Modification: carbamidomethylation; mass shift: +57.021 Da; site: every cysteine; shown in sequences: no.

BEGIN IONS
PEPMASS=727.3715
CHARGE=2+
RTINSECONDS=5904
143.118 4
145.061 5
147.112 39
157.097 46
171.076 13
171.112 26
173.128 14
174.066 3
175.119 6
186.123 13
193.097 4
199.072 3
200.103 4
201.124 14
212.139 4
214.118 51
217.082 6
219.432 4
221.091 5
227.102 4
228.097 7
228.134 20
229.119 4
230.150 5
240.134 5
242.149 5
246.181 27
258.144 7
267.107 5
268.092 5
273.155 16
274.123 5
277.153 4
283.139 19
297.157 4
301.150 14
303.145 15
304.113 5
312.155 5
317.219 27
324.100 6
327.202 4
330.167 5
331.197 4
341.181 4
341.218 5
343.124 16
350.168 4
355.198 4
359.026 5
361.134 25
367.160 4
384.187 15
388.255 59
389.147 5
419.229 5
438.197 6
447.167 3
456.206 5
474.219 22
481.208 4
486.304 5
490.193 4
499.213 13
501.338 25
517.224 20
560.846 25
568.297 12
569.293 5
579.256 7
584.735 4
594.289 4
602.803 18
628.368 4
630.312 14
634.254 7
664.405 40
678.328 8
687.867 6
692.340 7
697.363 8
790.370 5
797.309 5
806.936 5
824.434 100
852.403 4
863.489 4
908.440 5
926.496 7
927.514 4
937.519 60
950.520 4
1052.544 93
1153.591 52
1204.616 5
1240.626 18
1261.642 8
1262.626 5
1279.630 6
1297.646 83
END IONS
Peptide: [Carbamyl]-LGSTDLCYIAAVK
Posterior probability: 0.99
Also possible: -
PTMs: carbamylation on the N-terminus
Formula: C63H104N16O21S
Theoretical neutral mass: 1452.7283 Da
Error: +0.1 ppm
Matched intensity: 72%
Cleavages seen: 12 of 12
Species: Homo sapiens
Measured neutral mass: 1452.728 Da
Residues the ladder does not order: none
Peaks accounted for: 143.118 = internal AV-28, 145.061 = internal GS, 147.112 = y(1), 157.097 = b(1), 171.112 = internal AV, 186.123 = a(2), 199.072 = internal TD-18, 201.124 = internal DL-28, 214.118 = b(2), 217.082 = internal TD, 229.119 = internal DL, 242.149 = internal AAV, 246.181 = y(2), 273.155 = a(3), 274.123 = internal LC, 277.153 = internal YI, 283.139 = b(3)-18, 301.150 = b(3), 304.113 = internal STD, 312.155 = internal TDL-18, 317.219 = y(3), 324.100 = internal CY, 330.167 = internal TDL, 361.134 = internal GSTD, 384.187 = b(4)-18, 388.255 = y(4), 389.147 = internal DLC, 419.229 = internal YIAA, 490.193 = internal TDLC, 499.213 = b(5)-18, 501.338 = y(5), 517.224 = b(5), 568.297 = y(10)-18(2+), 630.312 = b(6), 664.405 = y(6), 824.434 = y(7), 937.519 = y(8), 1052.544 = y(9), 1153.591 = y(10), 1240.626 = y(11), 1279.630 = y(12)-18, 1297.646 = y(12)

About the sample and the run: Organism: Homo sapiens. The digesting enzyme was trypsin. Fragmentation | HCD.